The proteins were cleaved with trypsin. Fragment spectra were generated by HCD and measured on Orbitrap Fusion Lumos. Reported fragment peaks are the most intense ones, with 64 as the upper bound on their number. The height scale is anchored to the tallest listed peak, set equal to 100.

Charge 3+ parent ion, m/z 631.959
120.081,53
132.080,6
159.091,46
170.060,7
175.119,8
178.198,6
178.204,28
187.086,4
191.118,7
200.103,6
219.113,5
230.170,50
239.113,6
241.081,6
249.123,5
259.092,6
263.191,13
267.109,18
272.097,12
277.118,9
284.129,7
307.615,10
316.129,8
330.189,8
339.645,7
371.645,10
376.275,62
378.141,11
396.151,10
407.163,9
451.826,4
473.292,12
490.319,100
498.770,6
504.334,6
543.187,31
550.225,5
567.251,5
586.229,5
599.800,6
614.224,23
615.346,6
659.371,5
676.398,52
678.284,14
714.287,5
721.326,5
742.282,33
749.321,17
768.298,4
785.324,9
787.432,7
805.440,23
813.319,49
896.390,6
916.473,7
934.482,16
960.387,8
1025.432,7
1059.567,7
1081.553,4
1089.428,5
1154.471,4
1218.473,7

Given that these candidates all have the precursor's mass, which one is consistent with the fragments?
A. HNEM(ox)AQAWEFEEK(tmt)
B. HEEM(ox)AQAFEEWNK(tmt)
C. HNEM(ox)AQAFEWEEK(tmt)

It's B: HEEM(ox)AQAFEEWNK(tmt). Matches among the b and y ions: 1 for A, 19 for B and 1 for C.

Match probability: 99%
Explained peaks: {"376.275": "y1", "490.319": "y2", "676.398": "y3", "805.440": "y4", "934.482": "y5", "1081.553": "y6", "267.109": "b2", "396.151": "b3", "543.187": "b4", "272.097": "b4^2", "614.224": "b5", "307.615": "b5^2", "742.282": "b6", "371.645": "b6^2", "813.319": "b7", "407.163": "b7^2", "960.387": "b8", "1089.428": "b9", "1218.473": "b10", "473.292": "y2-NH3", "659.371": "y3-NH3", "330.189": "y3-NH3^2", "787.432": "y4-H2O", "916.473": "y5-H2O", "378.141": "b3-H2O", "550.225": "b5-CH4SO", "678.284": "b6-CH4SO", "749.321": "b7-CH4SO", "896.390": "b8-CH4SO", "1025.432": "b9-CH4SO", "1154.471": "b10-CH4SO", "239.113": "a2", "586.229": "a5", "714.287": "a6", "785.324": "a7", "191.118": "int(AF-CO)", "200.103": "int(AQ)", "219.113": "int(AF)", "241.081": "int(EE-H2O)", "249.123": "int(FE-CO)", "259.092": "int(EE)", "277.118": "int(FE)", "316.129": "int(EW)", "120.081": "F immonium", "159.091": "W immonium", "230.170": "cleaved tag"}